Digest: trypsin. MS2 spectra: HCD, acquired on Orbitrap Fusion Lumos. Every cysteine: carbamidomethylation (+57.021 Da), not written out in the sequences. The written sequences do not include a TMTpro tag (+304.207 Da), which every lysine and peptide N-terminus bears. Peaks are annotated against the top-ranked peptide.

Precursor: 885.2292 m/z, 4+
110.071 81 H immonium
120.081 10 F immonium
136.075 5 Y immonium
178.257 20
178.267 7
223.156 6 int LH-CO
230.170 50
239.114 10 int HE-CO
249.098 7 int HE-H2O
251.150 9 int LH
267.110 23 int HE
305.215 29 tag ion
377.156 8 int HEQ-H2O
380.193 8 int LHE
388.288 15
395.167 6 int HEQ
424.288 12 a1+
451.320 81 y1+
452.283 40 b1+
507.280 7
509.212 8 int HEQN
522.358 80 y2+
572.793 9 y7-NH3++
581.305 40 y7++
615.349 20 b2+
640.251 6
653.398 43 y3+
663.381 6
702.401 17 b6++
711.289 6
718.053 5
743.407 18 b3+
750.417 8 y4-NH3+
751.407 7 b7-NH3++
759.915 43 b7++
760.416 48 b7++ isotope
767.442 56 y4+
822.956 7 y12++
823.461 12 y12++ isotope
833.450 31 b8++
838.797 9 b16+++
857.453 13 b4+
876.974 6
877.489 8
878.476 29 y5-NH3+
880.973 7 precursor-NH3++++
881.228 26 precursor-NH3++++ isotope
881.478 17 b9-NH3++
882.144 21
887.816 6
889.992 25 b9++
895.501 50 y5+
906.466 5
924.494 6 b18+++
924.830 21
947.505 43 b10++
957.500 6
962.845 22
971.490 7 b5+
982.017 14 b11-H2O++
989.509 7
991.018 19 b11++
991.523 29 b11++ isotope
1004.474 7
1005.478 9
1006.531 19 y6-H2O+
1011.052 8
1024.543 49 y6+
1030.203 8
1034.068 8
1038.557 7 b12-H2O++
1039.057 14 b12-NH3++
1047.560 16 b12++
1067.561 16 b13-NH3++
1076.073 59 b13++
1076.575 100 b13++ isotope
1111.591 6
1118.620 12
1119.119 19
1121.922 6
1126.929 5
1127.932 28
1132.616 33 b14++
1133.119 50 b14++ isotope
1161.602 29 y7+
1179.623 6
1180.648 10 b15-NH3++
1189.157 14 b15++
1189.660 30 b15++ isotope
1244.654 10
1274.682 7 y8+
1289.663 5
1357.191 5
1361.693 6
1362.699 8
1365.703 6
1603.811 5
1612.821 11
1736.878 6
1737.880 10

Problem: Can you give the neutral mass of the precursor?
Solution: 3536.888 Da, calculated as (m/z − 1.00728) × 4.

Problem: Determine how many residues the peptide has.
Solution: Length: 22 residues.

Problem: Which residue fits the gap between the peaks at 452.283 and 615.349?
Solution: Here the gap is 163.066, a match for tyrosine (Y) with its residue mass of 163.063.

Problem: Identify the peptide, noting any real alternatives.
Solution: FYQNNKDFIDSLGLLHEQNMAK, probability 0.99

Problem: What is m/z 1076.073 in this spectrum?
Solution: That peak, m/z 1076.073, is b13++: the first 13 residues (FYQNNKDFIDSLG), charge 2+.

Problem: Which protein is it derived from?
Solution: Eukaryotic translation initiation factor 3 subunit M (Eif3m, Q99JX4), residues 255 to 276.

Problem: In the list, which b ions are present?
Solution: b1, b2, b3, b4, b5, b6, b7, b8, b9, b10, b11, b12, b13, b14, b15, b16 and b18.